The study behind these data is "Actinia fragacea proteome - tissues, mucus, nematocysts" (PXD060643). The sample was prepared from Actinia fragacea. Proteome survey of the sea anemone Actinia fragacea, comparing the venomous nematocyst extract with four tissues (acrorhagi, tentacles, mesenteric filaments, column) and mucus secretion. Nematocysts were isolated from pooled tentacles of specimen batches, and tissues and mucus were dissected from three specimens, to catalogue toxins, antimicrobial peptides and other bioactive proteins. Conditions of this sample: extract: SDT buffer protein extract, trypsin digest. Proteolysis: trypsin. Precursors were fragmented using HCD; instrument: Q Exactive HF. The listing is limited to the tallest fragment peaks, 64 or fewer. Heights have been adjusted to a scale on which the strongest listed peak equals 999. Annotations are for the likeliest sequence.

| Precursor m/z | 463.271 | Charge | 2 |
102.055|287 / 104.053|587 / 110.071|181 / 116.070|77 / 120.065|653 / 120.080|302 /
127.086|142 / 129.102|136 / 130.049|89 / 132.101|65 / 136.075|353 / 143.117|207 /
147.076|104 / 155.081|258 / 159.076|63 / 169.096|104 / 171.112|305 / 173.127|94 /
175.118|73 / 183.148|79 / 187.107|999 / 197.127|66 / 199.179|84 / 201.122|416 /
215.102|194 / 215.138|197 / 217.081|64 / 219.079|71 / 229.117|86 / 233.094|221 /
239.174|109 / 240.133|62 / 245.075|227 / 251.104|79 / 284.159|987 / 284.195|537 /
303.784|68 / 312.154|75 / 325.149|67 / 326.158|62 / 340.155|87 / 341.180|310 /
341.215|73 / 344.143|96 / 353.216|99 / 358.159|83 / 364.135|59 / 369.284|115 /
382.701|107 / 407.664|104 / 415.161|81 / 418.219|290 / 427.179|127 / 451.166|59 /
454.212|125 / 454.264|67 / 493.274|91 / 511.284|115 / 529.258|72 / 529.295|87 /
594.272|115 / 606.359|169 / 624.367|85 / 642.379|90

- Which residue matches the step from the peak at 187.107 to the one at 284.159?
  The difference is 97.052, which corresponds to proline (P), residue mass 97.053.

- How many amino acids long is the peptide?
  Its length is 10 residues.

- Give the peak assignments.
  * 143.117 = a2
* 169.096 = y2-H2O
* 171.112 = b2
* 187.107 = y2
* 284.159 = y3
* 284.195 = b3
* 341.180 = y4
* 454.264 = parent-H2O++
* 529.258 = y6
* 624.367 = b7-H2O
* 642.379 = b7

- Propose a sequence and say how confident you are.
  IGLISTGPPA - 99%

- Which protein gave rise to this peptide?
  Aminomethyltransferase (LOC116301410, A0A6P8IHP3, Actinia tenebrosa), residues 326 to 335.